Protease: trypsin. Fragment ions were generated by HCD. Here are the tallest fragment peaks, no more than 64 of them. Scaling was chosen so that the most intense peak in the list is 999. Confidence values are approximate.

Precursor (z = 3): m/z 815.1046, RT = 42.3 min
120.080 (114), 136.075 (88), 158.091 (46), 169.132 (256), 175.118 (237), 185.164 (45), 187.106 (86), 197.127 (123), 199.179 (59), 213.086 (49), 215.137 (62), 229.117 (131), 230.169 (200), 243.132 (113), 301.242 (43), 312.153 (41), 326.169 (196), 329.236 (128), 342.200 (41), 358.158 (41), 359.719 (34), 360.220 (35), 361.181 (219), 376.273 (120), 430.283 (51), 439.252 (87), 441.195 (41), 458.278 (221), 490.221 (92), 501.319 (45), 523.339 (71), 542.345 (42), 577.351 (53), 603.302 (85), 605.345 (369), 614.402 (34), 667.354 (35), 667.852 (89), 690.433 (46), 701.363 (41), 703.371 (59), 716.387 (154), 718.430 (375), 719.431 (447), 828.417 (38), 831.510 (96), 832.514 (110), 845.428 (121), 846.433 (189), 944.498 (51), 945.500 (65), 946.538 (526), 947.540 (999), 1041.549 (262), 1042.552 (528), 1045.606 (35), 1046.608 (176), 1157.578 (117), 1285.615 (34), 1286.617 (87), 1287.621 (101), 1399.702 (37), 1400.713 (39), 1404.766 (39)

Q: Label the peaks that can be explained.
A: y1 at 175.118, y3 at 361.181, y4 at 490.221, y5 at 603.302, y6 at 716.387, y7 at 845.428, y8 at 944.498, y9 at 1041.549, y11 at 1285.615, b1 at 329.236, b2 at 458.278, b3 at 605.345, b4 at 718.430, b5 at 831.510, b6 at 946.538, b7 at 1045.606, y1-NH3 at 158.091, a1 at 301.242, a2 at 430.283, a3 at 577.351, a4 at 690.433, DPV internal at 312.153, PVE internal at 326.169, LLD internal at 342.200, LED internal at 358.158, PVEL internal at 439.252, EDPV internal at 441.195, imm(F) at 120.080, tag ion at 230.169

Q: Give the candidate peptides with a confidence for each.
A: [TMT6plex]-VEFLLDVLEDPVELIEGER (99%)

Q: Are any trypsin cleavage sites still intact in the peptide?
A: No site was missed.

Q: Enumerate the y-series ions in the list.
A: y1, y3, y4, y5, y6, y7, y8, y9 and y11.

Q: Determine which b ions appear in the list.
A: b1, b2, b3, b4, b5, b6 and b7.